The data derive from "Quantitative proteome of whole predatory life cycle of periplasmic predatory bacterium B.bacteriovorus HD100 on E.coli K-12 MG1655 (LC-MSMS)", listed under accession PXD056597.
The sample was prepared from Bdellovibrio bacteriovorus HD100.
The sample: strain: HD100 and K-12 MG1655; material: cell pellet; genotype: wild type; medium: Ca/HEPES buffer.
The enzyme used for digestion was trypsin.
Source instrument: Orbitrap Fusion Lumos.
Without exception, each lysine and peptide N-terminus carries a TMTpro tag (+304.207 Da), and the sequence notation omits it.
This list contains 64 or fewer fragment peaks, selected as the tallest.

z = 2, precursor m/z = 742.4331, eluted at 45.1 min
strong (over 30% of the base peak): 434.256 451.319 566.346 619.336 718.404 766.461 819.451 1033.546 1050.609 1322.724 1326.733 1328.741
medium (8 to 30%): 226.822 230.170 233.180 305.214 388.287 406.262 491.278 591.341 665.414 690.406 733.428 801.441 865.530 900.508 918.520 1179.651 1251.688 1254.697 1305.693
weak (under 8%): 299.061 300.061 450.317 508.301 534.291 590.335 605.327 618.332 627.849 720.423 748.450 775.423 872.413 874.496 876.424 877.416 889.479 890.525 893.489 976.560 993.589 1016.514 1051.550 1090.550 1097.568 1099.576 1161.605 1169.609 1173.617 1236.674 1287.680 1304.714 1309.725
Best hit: EGQVTVDK (99%)
Calculated monoisotopic mass: 1482.8539 Da
Cleavages seen: 7 of 7
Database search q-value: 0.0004
Protein: YCE I like family protein (Bd2001, Q6MLK7)
Location: 52-59
Protein's organism: Bdellovibrio bacteriovorus
Peak labels: 305.214 -> whole tag, 406.262 -> a1, 434.256 -> b1, 451.319 -> y1, 491.278 -> b2, 566.346 -> y2, 591.341 -> a3, 619.336 -> b3, 665.414 -> y3, 690.406 -> a4, 718.404 -> b4, 733.428 -> prec-H2O++, 748.450 -> y4-H2O, 766.461 -> y4, 801.441 -> b5-H2O, 819.451 -> b5, 865.530 -> y5, 890.525 -> a6, 900.508 -> b6-H2O, 918.520 -> b6, 976.560 -> y6-NH3, 993.589 -> y6, 1016.514 -> b7-NH3, 1033.546 -> b7, 1050.609 -> y7